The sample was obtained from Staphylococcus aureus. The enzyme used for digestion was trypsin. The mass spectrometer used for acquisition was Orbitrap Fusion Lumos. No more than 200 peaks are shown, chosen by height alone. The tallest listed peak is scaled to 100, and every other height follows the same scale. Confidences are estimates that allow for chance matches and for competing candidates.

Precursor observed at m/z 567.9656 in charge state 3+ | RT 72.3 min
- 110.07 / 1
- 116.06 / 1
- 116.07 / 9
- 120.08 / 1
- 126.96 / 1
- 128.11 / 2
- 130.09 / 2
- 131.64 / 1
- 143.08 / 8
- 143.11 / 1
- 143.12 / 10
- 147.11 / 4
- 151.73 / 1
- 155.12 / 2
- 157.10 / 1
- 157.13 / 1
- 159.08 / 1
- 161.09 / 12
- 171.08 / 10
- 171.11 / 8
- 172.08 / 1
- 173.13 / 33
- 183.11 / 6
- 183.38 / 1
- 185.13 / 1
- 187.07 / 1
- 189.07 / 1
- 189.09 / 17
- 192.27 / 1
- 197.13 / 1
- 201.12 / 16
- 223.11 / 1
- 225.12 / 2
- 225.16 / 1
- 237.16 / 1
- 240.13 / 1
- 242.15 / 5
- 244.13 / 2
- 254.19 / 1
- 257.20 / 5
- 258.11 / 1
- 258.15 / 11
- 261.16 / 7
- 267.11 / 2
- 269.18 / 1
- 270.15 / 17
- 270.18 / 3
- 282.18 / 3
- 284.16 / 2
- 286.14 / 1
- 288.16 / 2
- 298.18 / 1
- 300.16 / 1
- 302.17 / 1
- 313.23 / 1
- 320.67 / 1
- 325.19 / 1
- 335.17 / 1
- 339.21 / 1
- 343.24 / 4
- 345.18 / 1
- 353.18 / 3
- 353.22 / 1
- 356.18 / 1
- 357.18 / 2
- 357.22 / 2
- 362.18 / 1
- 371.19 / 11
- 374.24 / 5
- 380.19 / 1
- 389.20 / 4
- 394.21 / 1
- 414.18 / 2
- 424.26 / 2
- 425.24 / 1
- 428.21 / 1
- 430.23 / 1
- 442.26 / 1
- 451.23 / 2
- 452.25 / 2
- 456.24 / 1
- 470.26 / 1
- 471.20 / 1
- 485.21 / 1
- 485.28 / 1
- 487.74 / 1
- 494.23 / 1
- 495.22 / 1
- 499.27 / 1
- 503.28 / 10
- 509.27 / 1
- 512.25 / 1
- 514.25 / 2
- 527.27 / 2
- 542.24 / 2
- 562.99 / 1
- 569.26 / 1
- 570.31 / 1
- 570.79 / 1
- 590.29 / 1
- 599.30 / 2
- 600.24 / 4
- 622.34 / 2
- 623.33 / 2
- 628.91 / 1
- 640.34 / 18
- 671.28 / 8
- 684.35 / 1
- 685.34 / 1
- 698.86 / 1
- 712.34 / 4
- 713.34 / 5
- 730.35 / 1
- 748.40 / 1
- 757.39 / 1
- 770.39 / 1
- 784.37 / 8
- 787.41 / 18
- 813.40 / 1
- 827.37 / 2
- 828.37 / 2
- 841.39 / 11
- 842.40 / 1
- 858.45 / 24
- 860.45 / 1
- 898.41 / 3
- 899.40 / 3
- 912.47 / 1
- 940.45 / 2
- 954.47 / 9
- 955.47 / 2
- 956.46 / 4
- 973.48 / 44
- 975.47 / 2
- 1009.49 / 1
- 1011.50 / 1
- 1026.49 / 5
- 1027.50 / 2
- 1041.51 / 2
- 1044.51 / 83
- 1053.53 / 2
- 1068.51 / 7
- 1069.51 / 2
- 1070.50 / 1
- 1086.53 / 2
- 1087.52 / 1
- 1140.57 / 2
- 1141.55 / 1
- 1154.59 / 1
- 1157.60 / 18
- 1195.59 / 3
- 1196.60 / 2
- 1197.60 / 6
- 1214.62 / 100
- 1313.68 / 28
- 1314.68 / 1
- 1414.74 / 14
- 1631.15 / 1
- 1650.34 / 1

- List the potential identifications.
  STVTVGLADAFHELNK (very high, 99%)

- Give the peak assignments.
  y11 (1214.62), y9 (1044.51), y8 (973.48), int. TV-CO (173.13), y12 (1313.68), y7 (858.45), y5 (640.34), y10 (1157.60), y6 (787.41), b2 (189.09), b3-H2O (270.15), int. TV (201.12), y13 (1414.74), a2 (161.09), int. TVG (258.15), b4-H2O (371.19), int. GL-CO (143.12), b2-H2O (171.08), y4 (503.28), int. GL (171.11), y2 (261.16), y11-NH3 (1197.60), int. TV-H2O (183.11), y3 (374.24), y9-H2O (1026.49), int. GLA (242.15), b4 (389.20), y8-NH3 (956.46), y1 (147.11), int. VGL (270.18), int. ELN (357.18), y11-NH3^2 (599.30), b3 (288.16), int. HE (267.11), y9-H2O 13C (1027.50), int. TVT-H2O (284.16), y10-NH3 (1140.57), y2-NH3 (244.13), y3-NH3 (357.22), y1-NH3 (130.09), int. FHE (414.18), y9-NH3^2 (514.25), b5-H2O (470.26), y6^2 (394.21), y6-NH3 (770.39), y14-H2O^2 (748.40), int. DAFH (471.20), int. HEL-H2O (362.18), int. VG (157.10), int. AD (187.07), int. HEL (380.19), int. LAD (300.16), int. LA-CO (157.13), int. TVT (302.17), imm. H (110.07), y10-NH3^2 (570.79), imm. F (120.08), int. TVG-H2O (240.13), int. LA (185.13), int. AFH (356.18), int. AD-CO (159.08), y12 13C (1314.68), b2-H2O 13C (172.08)